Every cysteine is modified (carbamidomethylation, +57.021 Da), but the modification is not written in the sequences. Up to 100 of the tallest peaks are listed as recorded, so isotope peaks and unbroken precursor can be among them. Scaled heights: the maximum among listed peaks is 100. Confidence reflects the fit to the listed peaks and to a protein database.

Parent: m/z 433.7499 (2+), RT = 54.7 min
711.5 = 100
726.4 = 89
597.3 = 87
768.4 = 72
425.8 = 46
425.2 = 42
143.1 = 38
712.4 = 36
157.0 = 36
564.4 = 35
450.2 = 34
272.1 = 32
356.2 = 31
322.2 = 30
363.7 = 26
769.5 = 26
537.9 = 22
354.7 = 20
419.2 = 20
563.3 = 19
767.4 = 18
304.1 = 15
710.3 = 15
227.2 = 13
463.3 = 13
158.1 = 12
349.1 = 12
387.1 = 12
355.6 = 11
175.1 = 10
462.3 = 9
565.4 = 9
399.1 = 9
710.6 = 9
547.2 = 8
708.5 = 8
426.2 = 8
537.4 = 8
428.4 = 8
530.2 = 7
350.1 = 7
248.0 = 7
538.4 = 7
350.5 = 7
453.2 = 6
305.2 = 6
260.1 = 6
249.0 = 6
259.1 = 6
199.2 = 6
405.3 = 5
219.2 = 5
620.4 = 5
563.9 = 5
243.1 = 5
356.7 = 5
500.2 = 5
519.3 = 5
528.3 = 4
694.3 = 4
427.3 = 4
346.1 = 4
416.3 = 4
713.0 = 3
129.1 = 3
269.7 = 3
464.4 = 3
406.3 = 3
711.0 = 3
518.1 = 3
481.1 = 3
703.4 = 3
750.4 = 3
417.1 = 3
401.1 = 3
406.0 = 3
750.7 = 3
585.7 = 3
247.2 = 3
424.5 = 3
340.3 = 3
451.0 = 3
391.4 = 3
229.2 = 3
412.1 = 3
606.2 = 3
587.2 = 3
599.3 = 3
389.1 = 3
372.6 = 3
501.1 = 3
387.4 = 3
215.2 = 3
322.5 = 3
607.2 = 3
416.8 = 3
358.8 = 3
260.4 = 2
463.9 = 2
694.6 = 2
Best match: VGFTITTK [strong, 90%]
Monoisotopic mass: 865.4909 Da
Backbone bonds with an ion: 5 of 7
Organism: Prymnesium parvum
Neutral mass: 865.485 Da
Residues whose order the peaks leave open: T6-K8
Fragment annotation: {"157.0": "b2", "304.1": "b3", "349.1": "y3", "387.1": "b4-H2O", "462.3": "y4", "563.3": "y5", "710.3": "y6", "750.4": "y7-NH3", "767.4": "y7"}

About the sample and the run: Sampled organism(s): Prymnesium parvum. Sample conditions: strain: 12B1; material: lyophilized cell pellet; extract: tryptic peptides (urea/SDS lysate). Cleavage enzyme: trypsin. Mass spectrometer: Orbitrap Fusion. Fragmentation method: CID. MS2 resolution: low (0.5 m/z tolerance).